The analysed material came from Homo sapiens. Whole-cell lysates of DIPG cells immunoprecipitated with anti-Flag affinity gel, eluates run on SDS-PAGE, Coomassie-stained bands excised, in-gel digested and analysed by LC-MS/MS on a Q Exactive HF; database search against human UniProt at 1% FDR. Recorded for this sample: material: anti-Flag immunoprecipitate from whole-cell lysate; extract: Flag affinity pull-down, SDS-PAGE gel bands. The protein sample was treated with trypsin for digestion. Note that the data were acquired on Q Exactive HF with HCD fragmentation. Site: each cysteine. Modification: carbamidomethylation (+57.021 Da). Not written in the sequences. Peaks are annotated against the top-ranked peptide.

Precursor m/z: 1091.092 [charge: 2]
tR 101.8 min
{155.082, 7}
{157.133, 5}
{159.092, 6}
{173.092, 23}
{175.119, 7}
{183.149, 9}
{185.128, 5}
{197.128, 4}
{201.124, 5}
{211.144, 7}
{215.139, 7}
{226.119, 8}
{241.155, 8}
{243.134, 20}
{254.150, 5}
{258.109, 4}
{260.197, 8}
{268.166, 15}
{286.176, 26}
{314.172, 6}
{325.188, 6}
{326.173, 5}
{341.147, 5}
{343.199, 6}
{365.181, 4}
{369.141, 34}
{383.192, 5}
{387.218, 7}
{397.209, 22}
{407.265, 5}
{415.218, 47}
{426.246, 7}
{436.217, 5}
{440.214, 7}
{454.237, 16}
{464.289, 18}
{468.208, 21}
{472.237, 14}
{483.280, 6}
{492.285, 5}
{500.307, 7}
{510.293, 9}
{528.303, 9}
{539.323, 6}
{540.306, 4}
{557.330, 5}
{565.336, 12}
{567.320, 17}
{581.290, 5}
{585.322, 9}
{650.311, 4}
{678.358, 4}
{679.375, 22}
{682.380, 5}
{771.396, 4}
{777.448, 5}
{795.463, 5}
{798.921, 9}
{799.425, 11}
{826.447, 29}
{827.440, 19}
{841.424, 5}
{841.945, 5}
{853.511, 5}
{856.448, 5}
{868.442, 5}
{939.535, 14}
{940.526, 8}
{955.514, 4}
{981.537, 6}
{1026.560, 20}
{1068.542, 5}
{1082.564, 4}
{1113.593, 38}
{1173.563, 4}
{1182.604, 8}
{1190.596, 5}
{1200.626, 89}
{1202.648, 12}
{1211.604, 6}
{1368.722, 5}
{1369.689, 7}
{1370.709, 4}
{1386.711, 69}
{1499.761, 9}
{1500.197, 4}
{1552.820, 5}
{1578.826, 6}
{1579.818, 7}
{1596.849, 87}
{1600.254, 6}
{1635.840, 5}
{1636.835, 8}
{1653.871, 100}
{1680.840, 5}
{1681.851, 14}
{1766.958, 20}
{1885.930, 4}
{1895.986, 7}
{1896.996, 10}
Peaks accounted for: y2 at 260.197, y3 at 407.265, y4 at 464.289, y5 at 565.336, y6 at 679.375, y7 at 826.447, y8 at 939.535, y9 at 1026.560, y10 at 1113.593, y11 at 1200.626, y12 at 1386.711, y13 at 1499.761, y14 at 1596.849, y14^2+ at 798.921, y15 at 1653.871, y15^2+ at 827.440, y16 at 1766.958, y17 at 1895.986, b2 at 173.092, b3 at 286.176, b4 at 415.218, b5 at 528.303, b6 at 585.322, b7 at 682.380, b8 at 795.463, b9 at 981.537, y11-H2O at 1182.604, y12-NH3 at 1369.689, y14-H2O at 1578.826, y14-NH3 at 1579.818, y15-H2O at 1635.840, y15-NH3 at 1636.835, b2-H2O at 155.082, b3-H2O at 268.166, b4-H2O at 397.209, b5-H2O at 510.293, b6-H2O at 567.320, b8-H2O at 777.448, a5 at 500.307, a6 at 557.330, prec-NH3^2+ at 1082.564, int(AI-CO) at 157.133, int(PL-CO) at 183.149, int(AI) at 185.128, int(SL) at 201.124, int(PL) at 211.144, int(IE-CO) at 215.139, int(IE) at 243.134, int(AIE) at 314.172, W immonium at 159.092, y14^2+ 13C at 799.425, y17 13C at 1896.996
Proposed peptide: TAIELGPLWSSSLFNTGFLK
Match probability: 0.99
Molecular formula: C103H157N23O29; Theoretical neutral mass: 2180.1518 Da; Matched intensity: 74%; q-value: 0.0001; Protein match: tRNA (guanine(27)-N(2))-dimethyltransferase (TRMT1L, Q7Z2T5); Protein's organism: Homo sapiens; Neutral mass: 2180.169 Da; Residues the ladder does not order: T1-A2, L19-K20